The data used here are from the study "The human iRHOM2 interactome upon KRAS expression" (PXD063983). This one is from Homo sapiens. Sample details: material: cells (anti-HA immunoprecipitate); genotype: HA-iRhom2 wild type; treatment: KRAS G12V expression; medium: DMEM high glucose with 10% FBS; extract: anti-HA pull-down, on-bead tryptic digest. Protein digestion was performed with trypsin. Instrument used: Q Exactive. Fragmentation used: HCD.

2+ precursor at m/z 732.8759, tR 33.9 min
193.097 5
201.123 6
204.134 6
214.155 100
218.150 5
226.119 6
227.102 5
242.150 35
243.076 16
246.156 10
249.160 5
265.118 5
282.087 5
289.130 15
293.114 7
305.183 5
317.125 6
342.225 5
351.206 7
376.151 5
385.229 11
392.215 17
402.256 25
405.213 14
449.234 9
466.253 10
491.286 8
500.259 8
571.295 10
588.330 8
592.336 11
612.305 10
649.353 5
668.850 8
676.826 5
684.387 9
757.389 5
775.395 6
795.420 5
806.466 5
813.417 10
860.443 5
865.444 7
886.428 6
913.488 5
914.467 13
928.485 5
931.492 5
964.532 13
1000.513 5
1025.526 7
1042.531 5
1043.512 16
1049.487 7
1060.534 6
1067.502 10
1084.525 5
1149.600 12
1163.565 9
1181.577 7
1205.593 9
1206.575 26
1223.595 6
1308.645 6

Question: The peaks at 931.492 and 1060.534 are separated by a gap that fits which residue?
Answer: Observed 129.042, residue mass 129.043, matched to glutamate (E).

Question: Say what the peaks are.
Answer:
mz,ion
402.256,y3 +ARR
588.330,y5 +AD
351.206,y6++ +L
931.492,y8 +TE
466.253,y8++
1060.534,y9 +E
1223.595,y10 +Y
612.305,y10++
668.850,y11++ +L
242.150,b2 +[+57.0215]-AL
405.213,b3 +Y
385.229,y3-NH3
500.259,y4-NH3
571.295,y5-NH3
684.387,y6-NH3
813.417,y7-NH3
913.488,y8-H2O
914.467,y8-NH3
1042.531,y9-H2O
1043.512,y9-NH3
1205.593,y10-H2O
1206.575,y10-NH3
214.155,a2
265.118,internal YE-CO
293.114,internal YE

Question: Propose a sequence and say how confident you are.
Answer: [+57.0215]-ALYETELADARR 90%

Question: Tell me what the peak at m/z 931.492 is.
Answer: What appears at m/z 931.492 is y8, namely the last 8 residues (TELADARR), charge 1+.

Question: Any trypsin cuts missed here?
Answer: Number missed: 1, directly after R11.

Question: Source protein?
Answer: Lamin-B1 (LMNB1, P20700), residues 80 to 91.